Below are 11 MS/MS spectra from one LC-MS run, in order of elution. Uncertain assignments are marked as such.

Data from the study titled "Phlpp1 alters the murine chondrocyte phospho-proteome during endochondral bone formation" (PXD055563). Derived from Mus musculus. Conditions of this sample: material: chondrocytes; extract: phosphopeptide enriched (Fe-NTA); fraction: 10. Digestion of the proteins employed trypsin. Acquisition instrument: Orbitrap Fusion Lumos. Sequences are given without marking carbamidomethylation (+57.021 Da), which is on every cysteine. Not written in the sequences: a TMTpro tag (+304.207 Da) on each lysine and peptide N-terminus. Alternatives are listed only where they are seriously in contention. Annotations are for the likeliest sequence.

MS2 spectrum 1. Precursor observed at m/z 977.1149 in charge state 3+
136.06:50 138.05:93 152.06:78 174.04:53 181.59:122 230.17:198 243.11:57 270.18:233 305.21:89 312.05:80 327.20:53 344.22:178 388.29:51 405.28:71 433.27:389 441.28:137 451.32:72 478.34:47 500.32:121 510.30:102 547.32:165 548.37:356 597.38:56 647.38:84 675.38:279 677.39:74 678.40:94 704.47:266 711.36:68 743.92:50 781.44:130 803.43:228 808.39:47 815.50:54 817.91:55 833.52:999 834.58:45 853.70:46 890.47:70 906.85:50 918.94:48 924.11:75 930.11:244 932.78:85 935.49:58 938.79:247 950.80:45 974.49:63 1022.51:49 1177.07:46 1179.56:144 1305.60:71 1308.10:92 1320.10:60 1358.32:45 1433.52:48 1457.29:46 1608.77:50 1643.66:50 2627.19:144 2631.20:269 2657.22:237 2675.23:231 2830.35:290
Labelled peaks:
451.32,y1 +K
548.37,y2 +P
704.47,y3 +R
833.52,y4 +E
433.27,b1 +Q
547.32,b2 +N
675.38,b3 +Q
803.43,b4 +Q
890.47,b5 +S
1179.56,b8 +SSD
815.50,y4-H2O
711.36,y10-H3PO4++
1305.60,b10-H2O
405.28,a1
647.38,a3
243.11,NQ internal
305.21,intact tag
Top hit: QNQQSSSDSGSS[Phospho]STSEDERPK
Estimated probability: 30%
Alternative assignments: QNQQSSSDSGSSS[Phospho]TSEDERPK (prob. 25%); QNQQSSSDSGSSSTS[Phospho]EDERPK (prob. 20%); QNQQSSSDSGSSST[Phospho]SEDERPK (prob. 10%)

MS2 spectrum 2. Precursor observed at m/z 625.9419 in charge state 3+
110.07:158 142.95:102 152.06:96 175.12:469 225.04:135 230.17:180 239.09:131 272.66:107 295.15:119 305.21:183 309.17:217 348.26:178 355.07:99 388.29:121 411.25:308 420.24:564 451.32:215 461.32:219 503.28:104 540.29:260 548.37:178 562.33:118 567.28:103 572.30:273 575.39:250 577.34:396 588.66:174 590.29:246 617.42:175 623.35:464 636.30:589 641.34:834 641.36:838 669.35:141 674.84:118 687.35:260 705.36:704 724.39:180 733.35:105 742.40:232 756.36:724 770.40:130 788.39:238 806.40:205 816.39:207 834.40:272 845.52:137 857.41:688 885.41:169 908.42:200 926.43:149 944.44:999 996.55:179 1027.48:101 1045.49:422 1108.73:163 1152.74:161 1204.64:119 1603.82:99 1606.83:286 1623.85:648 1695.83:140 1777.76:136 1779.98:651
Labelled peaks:
175.12,y1 +R
411.25,y3 +VH
540.29,y4 +E
641.34,y5 +T
756.36,y6 +D
857.41,y7 +T
944.44,y8 +S
1045.49,y9 +T
420.24,b1 +D
567.28,b2 +M[Oxidation]
295.15,y2-NH3
926.43,y8-H2O
1027.48,y9-H2O
503.28,b2-CH4SO
636.30,b3-H3PO4
733.35,b4-H3PO4
834.40,b5-H3PO4
110.07,H immonium
305.21,intact tag
Top hit: DM[Oxidation]S[Phospho]PTSTDTEVHR
Estimated probability: 99%

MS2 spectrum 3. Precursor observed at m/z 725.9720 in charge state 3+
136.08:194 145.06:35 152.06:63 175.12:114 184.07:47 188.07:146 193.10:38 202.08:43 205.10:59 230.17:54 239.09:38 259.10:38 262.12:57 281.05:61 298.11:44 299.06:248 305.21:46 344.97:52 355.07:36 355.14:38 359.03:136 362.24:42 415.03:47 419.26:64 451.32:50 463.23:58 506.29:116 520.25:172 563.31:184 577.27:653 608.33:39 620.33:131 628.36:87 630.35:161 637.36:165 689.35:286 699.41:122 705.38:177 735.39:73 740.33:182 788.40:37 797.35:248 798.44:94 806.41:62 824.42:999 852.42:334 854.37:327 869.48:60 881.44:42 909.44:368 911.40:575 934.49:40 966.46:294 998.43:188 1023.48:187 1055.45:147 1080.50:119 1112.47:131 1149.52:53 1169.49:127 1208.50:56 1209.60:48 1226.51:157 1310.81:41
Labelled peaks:
175.12,y1 +R
463.23,y5
520.25,y6 +G
577.27,y7 +G
740.33,y8 +Y
797.35,y9 +G
854.37,y10 +G
911.40,y11 +G
998.43,y12 +S
1055.45,y13 +G
1112.47,y14 +G
1169.49,y15 +G
1226.51,y16 +G
362.24,b1 +G
419.26,b2 +G
506.29,b3 +S
563.31,b4 +G
620.33,b5 +G
1208.50,y16-H2O
689.35,b6-H3PO4
852.42,b7-H3PO4
909.44,b8-H3PO4
966.46,b9-H3PO4
1023.48,b10-H3PO4
1080.50,b11-H3PO4
145.06,GS internal
184.07,GSG-H2O internal
202.08,GSG internal
259.10,GSGG internal
136.08,Y immonium
305.21,intact tag
Top hit: GGSGGS[Phospho]YGGGGSGGGYGGGSGSR
Estimated probability: 99%

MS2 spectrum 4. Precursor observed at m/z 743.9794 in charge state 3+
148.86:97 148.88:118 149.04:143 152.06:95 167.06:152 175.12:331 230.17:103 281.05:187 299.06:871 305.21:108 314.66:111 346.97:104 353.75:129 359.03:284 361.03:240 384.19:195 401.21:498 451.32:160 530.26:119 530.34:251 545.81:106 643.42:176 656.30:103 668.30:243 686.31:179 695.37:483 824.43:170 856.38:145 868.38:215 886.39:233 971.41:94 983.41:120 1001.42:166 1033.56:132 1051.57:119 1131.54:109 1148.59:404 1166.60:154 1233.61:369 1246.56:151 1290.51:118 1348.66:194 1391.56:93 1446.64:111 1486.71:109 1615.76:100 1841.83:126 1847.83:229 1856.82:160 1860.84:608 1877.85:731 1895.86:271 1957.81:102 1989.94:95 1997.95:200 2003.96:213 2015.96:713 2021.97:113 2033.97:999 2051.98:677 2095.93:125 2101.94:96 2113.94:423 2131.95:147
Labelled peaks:
175.12,y1 +R
401.21,y3 +PE
530.26,y4 +E
314.66,b2++ +RS[Phospho]
1131.54,b7
1246.56,b8 +D
1446.64,b10 +AE
384.19,y3-NH3
686.31,y6-H3PO4
886.39,y8-H3PO4
1001.42,y9-H3PO4
1290.51,y12-H3PO4
1391.56,y13-H3PO4
530.34,b2-H3PO4
643.42,b3-H3PO4
824.43,b4-H2O
1033.56,b7-H3PO4
1148.59,b8-H3PO4
1348.66,b10-H3PO4
305.21,intact tag
Top hit: RS[Phospho]LTSSDDAESS[Phospho]EPER
Estimated probability: 60%
Alternative assignments: RS[Phospho]LTSSDDAES[Phospho]SEPER (prob. 40%)

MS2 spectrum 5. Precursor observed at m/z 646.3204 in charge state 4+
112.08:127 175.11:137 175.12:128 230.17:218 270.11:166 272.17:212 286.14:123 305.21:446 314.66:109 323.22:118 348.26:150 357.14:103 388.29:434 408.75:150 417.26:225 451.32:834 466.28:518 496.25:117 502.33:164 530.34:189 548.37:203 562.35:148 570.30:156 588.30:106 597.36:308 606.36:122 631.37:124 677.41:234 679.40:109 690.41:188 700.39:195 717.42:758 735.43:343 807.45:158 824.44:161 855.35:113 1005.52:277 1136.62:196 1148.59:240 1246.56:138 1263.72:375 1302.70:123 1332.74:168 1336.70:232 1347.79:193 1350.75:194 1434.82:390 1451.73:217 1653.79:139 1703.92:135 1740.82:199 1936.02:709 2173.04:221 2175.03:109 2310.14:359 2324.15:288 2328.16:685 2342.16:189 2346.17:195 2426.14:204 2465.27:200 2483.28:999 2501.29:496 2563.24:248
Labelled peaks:
451.32,y1 +K
417.26,y4++ +PER
1136.62,y7 +SSE
1336.70,y9 +AE
1451.73,y10 +D
1653.79,y12 +SD
1740.82,y13 +S
314.66,b2++ +RS[Phospho]
1246.56,b8
408.75,y4-NH3++
530.34,b2-H3PO4
824.44,b4-H2O
1148.59,b8-H3PO4
305.21,intact tag
Top hit: RS[Phospho]LTSSDDAESSEPERK
Estimated probability: 98%

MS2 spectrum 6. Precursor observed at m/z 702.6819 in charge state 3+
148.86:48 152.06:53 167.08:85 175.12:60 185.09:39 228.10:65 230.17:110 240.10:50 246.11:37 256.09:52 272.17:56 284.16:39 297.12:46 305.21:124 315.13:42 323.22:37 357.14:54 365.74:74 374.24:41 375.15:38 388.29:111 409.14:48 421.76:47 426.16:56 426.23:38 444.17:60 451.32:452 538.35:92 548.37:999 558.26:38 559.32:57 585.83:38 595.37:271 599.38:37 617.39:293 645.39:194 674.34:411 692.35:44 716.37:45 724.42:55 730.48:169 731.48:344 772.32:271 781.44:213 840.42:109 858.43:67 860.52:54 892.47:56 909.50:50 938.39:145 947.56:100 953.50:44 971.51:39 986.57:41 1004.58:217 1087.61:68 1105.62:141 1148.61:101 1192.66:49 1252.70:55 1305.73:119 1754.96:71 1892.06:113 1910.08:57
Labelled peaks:
451.32,y1 +K
538.35,y2 +S
595.37,y3 +G
724.42,y4 +E
781.44,y5 +G
909.50,y6 +Q
772.32,b5
892.47,y6-NH3
716.37,y11-H2O++
559.32,b4-H3PO4
674.34,b5-H3PO4
858.43,b7-H3PO4
938.39,b7-H2O
971.51,b8-H3PO4
558.26,a3
297.12,QGE-H2O internal
315.13,QGE internal
426.23,PSLQ internal
305.21,intact tag
Top hit: S[Phospho]GGADPSLQQGEGSK
Estimated probability: 99%

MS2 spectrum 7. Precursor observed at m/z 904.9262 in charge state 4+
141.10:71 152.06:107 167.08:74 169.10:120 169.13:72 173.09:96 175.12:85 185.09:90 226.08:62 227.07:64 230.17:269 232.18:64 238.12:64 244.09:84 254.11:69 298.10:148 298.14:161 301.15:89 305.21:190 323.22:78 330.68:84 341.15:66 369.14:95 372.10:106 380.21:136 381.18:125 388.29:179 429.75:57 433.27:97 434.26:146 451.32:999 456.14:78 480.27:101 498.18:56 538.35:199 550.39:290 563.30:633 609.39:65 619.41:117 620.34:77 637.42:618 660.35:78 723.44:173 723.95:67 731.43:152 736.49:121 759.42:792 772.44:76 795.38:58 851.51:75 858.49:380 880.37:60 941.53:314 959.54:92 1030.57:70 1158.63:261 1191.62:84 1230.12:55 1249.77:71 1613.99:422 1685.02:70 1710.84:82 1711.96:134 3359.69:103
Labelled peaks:
451.32,y1 +K
550.39,y2 +V
637.42,y3 +S
736.49,y4 +V
851.51,y5 +D
434.26,b1 +E
563.30,b2 +E
660.35,b3 +P
759.42,b4 +V
858.49,b5 +V
959.54,b6 +T
1030.57,b7 +A
1158.63,b8 +Q
619.41,y3-H2O
941.53,b6-H2O
731.43,a4
167.08,PS-H2O internal
173.09,TA internal
185.09,PS internal
301.15,TAQ internal
305.21,intact tag
Top hit: EEPVVTAQPS[Phospho]PSSSSSSSSSSSSDSDVSVK
Estimated probability: 35%
Alternative assignments: EEPVVTAQPSPS[Phospho]SSSSSSSSSSSDSDVSVK (prob. 5%); EEPVVTAQPSPSS[Phospho]SSSSSSSSSSDSDVSVK (prob. 5%); other (prob. 55%)

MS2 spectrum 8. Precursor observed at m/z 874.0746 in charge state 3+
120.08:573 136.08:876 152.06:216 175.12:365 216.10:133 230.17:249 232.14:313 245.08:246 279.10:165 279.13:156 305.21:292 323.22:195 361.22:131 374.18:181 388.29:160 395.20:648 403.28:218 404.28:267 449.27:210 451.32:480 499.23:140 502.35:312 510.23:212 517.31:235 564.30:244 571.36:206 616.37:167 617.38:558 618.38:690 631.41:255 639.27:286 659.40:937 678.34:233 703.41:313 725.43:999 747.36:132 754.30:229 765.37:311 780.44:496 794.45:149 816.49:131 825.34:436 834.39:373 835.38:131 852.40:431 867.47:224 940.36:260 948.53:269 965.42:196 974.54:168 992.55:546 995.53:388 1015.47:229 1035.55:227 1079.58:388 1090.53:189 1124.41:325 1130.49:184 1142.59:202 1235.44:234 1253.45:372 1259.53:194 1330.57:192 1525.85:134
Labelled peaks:
175.12,y1 +R
361.22,y3 +SV
571.36,y5 +PL
725.43,y7 +PG
1090.53,y10 +PTS[Phospho]
449.27,b2 +GS
564.30,b3 +D
678.34,b4 +N
765.37,b5 +S
852.40,b6 +S
1015.47,b7 +Y
1130.49,b8 +D
1259.53,b9 +E
1330.57,b10 +A
794.45,y8-H3PO4
992.55,y10-H3PO4
1079.58,y11-H3PO4
747.36,b5-H2O
834.39,b6-H2O
835.38,b6-NH3
136.08,Y immonium
305.21,intact tag
Top hit: GSDNSSYDEALSPTS[Phospho]PGPLSVR
Estimated probability: 98%

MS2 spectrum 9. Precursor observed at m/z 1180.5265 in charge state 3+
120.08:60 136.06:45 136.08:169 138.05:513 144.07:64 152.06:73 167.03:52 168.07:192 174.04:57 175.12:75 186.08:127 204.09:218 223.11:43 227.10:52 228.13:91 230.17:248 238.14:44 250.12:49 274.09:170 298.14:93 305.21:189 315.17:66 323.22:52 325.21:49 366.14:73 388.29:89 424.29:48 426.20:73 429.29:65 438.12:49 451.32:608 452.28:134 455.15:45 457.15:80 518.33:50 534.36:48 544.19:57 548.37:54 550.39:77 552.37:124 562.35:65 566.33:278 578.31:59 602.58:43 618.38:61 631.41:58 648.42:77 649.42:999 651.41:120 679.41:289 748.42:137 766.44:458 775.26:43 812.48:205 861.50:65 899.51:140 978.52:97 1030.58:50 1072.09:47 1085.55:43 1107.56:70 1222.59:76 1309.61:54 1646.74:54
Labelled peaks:
451.32,y1 +K
552.37,y2 +T
649.42,y3 +P
325.21,y3++
812.48,y4 +Y
899.51,y5 +S
452.28,b1 +F
566.33,b2 +N
679.41,b3 +I
766.44,b4 +S
978.52,b6 +PD
1107.56,b7 +E
1222.59,b8 +D
1309.61,b9 +S
1646.74,b12 +SSY
534.36,y2-H2O
631.41,y3-H2O
424.29,a1
651.41,a3
228.13,NI internal
315.17,NIS internal
457.15,PDED internal
544.19,PDEDS internal
120.08,F immonium
136.08,Y immonium
305.21,intact tag
Top hit: FNISPDEDSSSYSSNS[Phospho]DFNYSYPTK
Estimated probability: 25%
Alternative assignments: FNISPDEDSSSYSS[Phospho]NSDFNYSYPTK (prob. 20%); FNISPDEDSSSYS[Phospho]SNSDFNYSYPTK (prob. 15%); FNISPDEDSSS[Phospho]YSSNSDFNYSYPTK (prob. 10%); other (prob. 30%)

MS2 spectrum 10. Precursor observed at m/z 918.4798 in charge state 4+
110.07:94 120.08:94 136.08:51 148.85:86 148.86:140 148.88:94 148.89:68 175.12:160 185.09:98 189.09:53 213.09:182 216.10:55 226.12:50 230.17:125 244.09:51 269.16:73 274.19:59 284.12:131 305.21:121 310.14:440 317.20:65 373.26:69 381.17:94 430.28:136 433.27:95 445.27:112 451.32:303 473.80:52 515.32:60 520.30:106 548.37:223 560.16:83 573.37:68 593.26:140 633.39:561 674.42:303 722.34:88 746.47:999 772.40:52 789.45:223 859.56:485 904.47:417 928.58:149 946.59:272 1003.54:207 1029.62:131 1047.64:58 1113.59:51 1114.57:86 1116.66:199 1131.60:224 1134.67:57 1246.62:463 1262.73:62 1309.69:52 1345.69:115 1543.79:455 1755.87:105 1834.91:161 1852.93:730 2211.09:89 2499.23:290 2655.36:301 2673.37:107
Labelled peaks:
175.12,y1 +R
274.19,y2 +V
373.26,y3 +V
573.37,y5 +SI
674.42,y6 +T
789.45,y7 +D
904.47,y8 +D
1003.54,y9 +V
1131.60,y10 +Q
1246.62,y11 +D
1345.69,y12 +V
1543.79,y14 +PT
772.40,y14++
1755.87,y16 +PD
1852.93,y17 +P
433.27,b1 +Q
520.30,b2 +S
633.39,b3 +L
746.47,b4 +I
859.56,b5 +L
946.59,b6 +S
1047.64,b7 +T
1134.67,b8 +S
1262.73,b9 +Q
1113.59,y10-H2O
1114.57,y10-NH3
1834.91,y17-H2O
928.58,b6-H2O
1029.62,b7-H2O
1116.66,b8-H2O
185.09,PD-CO internal
189.09,ST internal
213.09,PD internal
216.10,SQ internal
244.09,DQ internal
284.12,APD internal
310.14,PPD internal
381.17,PDAP internal
593.26,PDAPPD internal
305.21,intact tag
Top hit: QSLILSTSQTTAPDAPPDPTVDQVDDTSIVVR
Estimated probability: 99%

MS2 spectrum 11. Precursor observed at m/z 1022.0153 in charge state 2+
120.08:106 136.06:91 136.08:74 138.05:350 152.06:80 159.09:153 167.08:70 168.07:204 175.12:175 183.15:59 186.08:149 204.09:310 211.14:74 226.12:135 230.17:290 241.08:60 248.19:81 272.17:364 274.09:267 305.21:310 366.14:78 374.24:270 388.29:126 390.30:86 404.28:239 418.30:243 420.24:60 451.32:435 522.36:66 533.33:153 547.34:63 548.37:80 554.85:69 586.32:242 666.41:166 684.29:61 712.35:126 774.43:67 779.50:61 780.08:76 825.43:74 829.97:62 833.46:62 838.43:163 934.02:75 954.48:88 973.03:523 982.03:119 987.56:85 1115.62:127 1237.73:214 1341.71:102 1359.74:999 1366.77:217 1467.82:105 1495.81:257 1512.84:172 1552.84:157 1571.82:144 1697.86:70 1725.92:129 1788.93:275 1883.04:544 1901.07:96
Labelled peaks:
175.12,y1 +R
987.56,y10
1115.62,y12 +GA
1359.74,y14 +PF
1571.82,y16 +PD
684.29,b3 +S[Phospho]PD
586.32,b3-H3PO4
973.03,parent-H3PO4++
120.08,F immonium
305.21,intact tag
Top hit: S[Phospho]PDPFGAAAAQSLSLAR
Estimated probability: 90%